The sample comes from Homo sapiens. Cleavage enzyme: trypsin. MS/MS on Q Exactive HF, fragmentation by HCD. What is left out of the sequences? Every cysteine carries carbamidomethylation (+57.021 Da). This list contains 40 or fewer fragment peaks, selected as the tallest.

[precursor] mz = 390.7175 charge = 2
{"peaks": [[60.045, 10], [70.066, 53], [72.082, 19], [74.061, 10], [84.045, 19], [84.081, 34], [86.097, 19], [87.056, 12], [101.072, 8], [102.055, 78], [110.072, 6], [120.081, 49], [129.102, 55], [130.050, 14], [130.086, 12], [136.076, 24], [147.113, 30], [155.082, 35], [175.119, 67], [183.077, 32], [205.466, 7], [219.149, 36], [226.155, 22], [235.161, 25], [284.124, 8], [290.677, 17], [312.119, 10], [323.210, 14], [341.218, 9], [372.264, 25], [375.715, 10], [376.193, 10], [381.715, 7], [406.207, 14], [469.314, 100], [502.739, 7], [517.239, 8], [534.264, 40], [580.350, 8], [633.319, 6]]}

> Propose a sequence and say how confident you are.
- [-17.0265]-QAEPPKK, probability 0.90

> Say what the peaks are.
469.31: y4+; 102.06: immonium E; 129.10: y1-H2O+; 70.07: immonium P; 155.08: a2+; 84.08: immonium K-NH3; 183.08: b2+; 147.11: y1+; 235.16: y4++; 372.26: y3+; 84.05: a1+; 290.68: y5-H2O++; 323.21: internal PPK; 130.09: y1-NH3+; 312.12: b3+; 101.07: immonium Q; 284.12: a3+; 580.35: y5-H2O+; 381.72: precursor-H2O++

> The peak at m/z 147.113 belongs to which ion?
Assignment for m/z 147.113: y1+, i.e. the last residue (K), charge 1+.